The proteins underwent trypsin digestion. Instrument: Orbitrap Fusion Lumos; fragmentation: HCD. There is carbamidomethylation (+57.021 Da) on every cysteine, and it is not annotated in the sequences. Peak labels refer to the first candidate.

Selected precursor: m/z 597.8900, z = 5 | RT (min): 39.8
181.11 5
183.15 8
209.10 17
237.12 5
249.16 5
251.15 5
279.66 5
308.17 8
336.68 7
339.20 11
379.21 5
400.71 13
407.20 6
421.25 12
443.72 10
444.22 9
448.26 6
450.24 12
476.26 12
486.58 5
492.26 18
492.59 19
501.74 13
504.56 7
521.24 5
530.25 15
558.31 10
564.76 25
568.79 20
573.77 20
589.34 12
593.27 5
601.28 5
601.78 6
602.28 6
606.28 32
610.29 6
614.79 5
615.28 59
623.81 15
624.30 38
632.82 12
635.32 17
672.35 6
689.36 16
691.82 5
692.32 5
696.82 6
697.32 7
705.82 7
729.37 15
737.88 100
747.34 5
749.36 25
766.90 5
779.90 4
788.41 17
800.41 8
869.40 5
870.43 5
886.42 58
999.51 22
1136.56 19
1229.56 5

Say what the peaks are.
450.24 → y4
635.32 → y6 +GQ
749.36 → y7 +N
886.42 → y8 +H
443.72 → y8^2
999.51 → y9 +I
1136.56 → y10 +H
568.79 → y10^2
632.82 → y11^2 +Q
689.36 → y12^2 +L
737.88 → y13^2 +P
492.26 → y13^3
788.41 → y14^2 +T
209.10 → b2 +HA
308.17 → b3 +V
421.25 → b4 +I
558.31 → b5 +H
279.66 → b5^2
672.35 → b6 +N
336.68 → b6^2
800.41 → b7 +Q
400.71 → b7^2
444.22 → b8^2 +S
501.74 → b9^2 +N[Deamidated]
530.25 → b10^2 +G
573.77 → b11^2 +S
705.82 → b13^2 +TY
504.56 → b14^3 +T
869.40 → y8-NH3
729.37 → y13-NH3^2
779.90 → y14-NH3^2
521.24 → b10-H2O^2
564.76 → b11-H2O^2
1229.56 → b12-H2O
615.28 → b12-H2O^2
696.82 → b13-H2O^2
747.34 → b14-H2O^2
181.11 → a2
251.15 → IH internal
339.20 → PLQ internal
379.21 → LQH internal
476.26 → PLQH internal
589.34 → PLQHI internal
492.59 → y13^3 M+1
697.32 → b13-H2O^2 M+1

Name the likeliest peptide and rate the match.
{"HAVIHNQSN[Deamidated]GSTYTPLQHIHNGQGAFR": 0.95}

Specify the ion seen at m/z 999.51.
For m/z 999.51, the assignment is y9: the last 9 residues (IHNGQGAFR), charge 1+.

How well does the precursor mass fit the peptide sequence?
The error is -8.5 ppm relative to the theoretical m/z of 597.8951.